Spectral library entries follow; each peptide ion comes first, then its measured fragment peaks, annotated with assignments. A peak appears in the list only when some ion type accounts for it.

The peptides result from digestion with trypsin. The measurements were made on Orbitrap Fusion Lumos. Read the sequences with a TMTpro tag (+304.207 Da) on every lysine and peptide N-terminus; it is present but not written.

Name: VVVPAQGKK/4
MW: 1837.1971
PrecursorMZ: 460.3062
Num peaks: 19
141.102 8 internal-PA-CO
169.097 6 internal-PA
297.155 5 internal-PAQ
305.214 12 whole tag
376.288 11 a1
404.282 55 b1
412.935 8 y6^3+
442.315 5 y2^2+
451.319 23 y1
470.825 35 y3^2+
475.359 5 a2
503.351 100 b2
526.341 13 y4-NH3^2+
534.855 32 y4^2+
570.372 28 y5^2+
574.424 6 a3
602.419 52 b3
618.899 30 y6^2+
770.509 3 b5
Certainty: 0.99

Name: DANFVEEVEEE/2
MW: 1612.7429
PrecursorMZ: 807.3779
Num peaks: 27
120.080 14 imm F
148.060 9 y1
201.123 7 internal-VE-CO
211.107 3 internal-VE-H2O
229.118 14 internal-VE
259.092 40 y2-H2O
305.213 9 whole tag
340.149 3 internal-VEE-H2O
358.160 9 internal-VEE
376.188 2 internal-FVE
388.134 5 y3-H2O
420.240 9 b1
491.279 5 b2
605.319 52 b3
724.394 12 a4
752.387 100 b4
823.460 8 a5
834.429 3 b5-NH3
851.456 42 b5
952.505 2 a6
980.498 30 b6
1081.550 6 a7
1091.536 2 b7-H2O
1092.519 2 b7-NH3
1109.539 35 b7
1208.611 4 b8
1337.645 2 b9
Certainty: 0.99

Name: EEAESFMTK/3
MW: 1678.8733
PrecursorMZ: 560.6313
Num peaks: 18
305.214 26 whole tag
434.256 18 b1
451.320 77 y1
552.366 100 y2
563.298 50 b2
606.340 7 a3
634.333 47 b3
665.395 12 y3-H2O
683.405 33 y3
735.383 9 a4
763.378 38 b4
822.414 9 a5
830.481 7 y4
832.399 56 b5-H2O
850.409 59 b5
969.483 9 a6
979.468 15 b6-H2O
997.476 8 b6
Certainty: 0.99

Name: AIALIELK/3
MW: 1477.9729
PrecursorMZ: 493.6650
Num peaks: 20
215.138 6 internal-IE-CO
227.175 1 internal-LI
243.134 5 internal-IE
282.706 2 y2^2+
305.214 6 whole tag
348.256 3 a1
376.251 15 b1
451.319 71 y1
461.341 2 a2
489.335 27 b2
532.376 3 a3
560.372 100 b3
564.403 40 y2
645.461 8 a4
673.455 91 b4
675.433 10 y3-H2O
693.445 25 y3
786.539 11 b5
806.528 4 y4
915.583 7 b6
Certainty: 0.99

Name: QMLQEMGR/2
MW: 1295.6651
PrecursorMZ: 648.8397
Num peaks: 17
215.113 16 y2-NH3
232.141 10 y2
305.214 39 whole tag
346.154 24 y3-NH3
363.180 100 y3
405.278 24 a1
433.272 77 b1
492.223 16 y4
502.235 11 internal-MLQE
564.313 78 b2
620.283 21 y5
640.327 13 precursor-NH3^2+
677.395 80 b3
733.367 29 y6
805.458 43 b4
864.405 73 y7
934.498 81 b5
Certainty: 0.99